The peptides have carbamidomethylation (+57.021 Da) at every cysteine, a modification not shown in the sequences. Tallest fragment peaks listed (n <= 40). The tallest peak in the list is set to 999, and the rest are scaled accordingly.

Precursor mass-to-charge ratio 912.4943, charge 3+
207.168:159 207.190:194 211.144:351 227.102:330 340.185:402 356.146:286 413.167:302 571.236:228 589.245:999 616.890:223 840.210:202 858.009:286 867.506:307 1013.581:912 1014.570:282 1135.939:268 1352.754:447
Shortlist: {"THPVPIGTPIPLEPLVALLGMPEEGSA": "60%"}
Observed mass: 2734.461 Da
Identified fragments: 211.144 is internal PI, 227.102 is internal EP, 340.185 is internal PLE, 356.146 is internal PEE, 413.167 is internal PEEG, 571.236 is y6-H2O, 589.245 is y6, 858.009 is b17-H2O(2+), 1013.581 is b10, 1352.754 is b13

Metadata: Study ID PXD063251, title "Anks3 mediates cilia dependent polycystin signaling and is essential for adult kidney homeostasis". This sample is of Mus musculus origin. The study asks how Anks3 mediates cilia-dependent polycystin signaling in the kidney. Anks3 was immunoprecipitated from primary kidney cell cultures of an inducible Pkd1 conditional mouse line, with (Pkd1 knockout) or without (wild type) in vitro doxycycline induction, three mice each. The Anks3 interactors and phosphorylation changes were compared by label-free proteomics. Sample details: strain: Pkd1 flox/flox; Pax8rtTA; TetOCre; material: primary kidney cell culture; extract: anti-Anks3 immunoprecipitate, 75 kDa gel band. Enzyme used for proteolysis: trypsin. The measurements were made on Q Exactive Plus.